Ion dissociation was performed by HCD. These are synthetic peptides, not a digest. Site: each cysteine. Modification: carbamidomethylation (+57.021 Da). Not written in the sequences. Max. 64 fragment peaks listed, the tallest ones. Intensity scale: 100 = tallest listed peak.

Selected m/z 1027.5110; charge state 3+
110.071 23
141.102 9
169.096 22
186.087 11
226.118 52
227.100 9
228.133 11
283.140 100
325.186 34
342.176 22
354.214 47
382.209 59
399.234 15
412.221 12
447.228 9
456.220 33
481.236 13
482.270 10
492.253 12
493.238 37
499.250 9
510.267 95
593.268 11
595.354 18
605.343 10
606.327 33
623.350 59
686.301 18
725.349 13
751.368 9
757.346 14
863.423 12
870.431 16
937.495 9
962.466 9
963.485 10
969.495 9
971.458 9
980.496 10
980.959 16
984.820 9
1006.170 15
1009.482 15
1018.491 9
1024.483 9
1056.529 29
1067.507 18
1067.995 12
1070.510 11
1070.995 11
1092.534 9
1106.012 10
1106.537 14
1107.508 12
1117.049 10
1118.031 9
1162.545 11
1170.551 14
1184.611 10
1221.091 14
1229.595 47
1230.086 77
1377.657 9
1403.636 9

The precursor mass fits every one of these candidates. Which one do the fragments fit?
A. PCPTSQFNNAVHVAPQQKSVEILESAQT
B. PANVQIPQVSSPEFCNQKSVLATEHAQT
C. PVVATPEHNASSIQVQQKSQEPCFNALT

Select B (PANVQIPQVSSPEFCNQKSVLATEHAQT). Matched ions (b and y): 0 for A, 15 for B and 0 for C.

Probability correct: 99%
Ions assigned:
imm. H: 110.071
a2: 141.102
b2: 169.096
internal AN: 186.087
internal PQ: 226.118
internal VQ: 228.133
b3: 283.140
internal PQV: 325.186
internal NVQ: 342.176
a4: 354.214
b4: 382.209
internal PQVS: 412.221
y4: 456.220
a5: 482.270
b5-H2O: 492.253
b5-NH3: 493.238
internal PQVSS: 499.250
b5: 510.267
a6: 595.354
b6-H2O: 605.343
b6-NH3: 606.327
b6: 623.350
y6: 686.301
y7: 757.346
y8: 870.431
y9: 969.495
y17-H2O++: 971.458
y10: 1056.529
y19++: 1067.507
y20++: 1117.049
y11: 1184.611
y22-NH3++: 1221.091
y22++: 1229.595